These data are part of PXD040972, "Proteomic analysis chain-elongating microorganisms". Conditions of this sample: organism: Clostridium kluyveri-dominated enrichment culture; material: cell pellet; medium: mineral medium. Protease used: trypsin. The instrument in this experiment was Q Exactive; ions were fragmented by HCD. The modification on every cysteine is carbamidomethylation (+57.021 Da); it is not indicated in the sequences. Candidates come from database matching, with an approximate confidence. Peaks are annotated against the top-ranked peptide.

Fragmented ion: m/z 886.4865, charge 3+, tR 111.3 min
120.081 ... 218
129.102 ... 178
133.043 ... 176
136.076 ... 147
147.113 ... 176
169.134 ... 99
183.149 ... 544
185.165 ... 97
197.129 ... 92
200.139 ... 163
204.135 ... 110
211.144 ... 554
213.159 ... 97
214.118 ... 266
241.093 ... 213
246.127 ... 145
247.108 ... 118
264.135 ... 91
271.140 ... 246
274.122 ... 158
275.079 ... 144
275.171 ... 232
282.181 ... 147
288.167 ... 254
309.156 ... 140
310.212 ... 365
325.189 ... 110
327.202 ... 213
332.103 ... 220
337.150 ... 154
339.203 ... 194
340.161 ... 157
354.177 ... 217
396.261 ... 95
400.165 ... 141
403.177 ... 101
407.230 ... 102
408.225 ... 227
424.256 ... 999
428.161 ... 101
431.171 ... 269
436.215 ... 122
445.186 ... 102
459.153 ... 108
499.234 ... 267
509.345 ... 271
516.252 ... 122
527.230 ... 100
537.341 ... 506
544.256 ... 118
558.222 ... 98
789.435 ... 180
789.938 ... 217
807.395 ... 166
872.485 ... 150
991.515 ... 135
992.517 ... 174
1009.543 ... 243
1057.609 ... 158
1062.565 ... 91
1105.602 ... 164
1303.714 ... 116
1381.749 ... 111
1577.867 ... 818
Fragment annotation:
ion	m/z
a2	129.102
imm. C(cam)	133.043
y1	147.113
y2	204.135
b3	271.140
y3	275.171
int PIV	310.212
int NIP	325.189
int IVN	327.202
int GNC	332.103
a4	403.177
int PIVN	424.256
b4	431.171
int GNCL	445.186
b5-NH3	527.230
int PIVNI	537.341
b5	544.256
y15^2	789.435
y15^2 M+1	789.938
y8	872.485
y9-NH3	992.517
y9	1009.543
y20^2	1057.609
y10-NH3	1105.602
y13	1381.749
y15	1577.867
Likeliest peptide: VGNCLPIVNIPVGTTIHNIELQAGK (confidence 0.90)
Modified residues: only the fixed ones
Elemental formula: C117H197N33O35S
Calculated mass: 2656.4371 Da
Precursor error: +0.2 ppm
Share of listed intensity explained: 49%
Bonds covered: 10 of 24
Order taken from the database: V1-N3, P6-I10, P11-V12, G13-I16, N18-Q22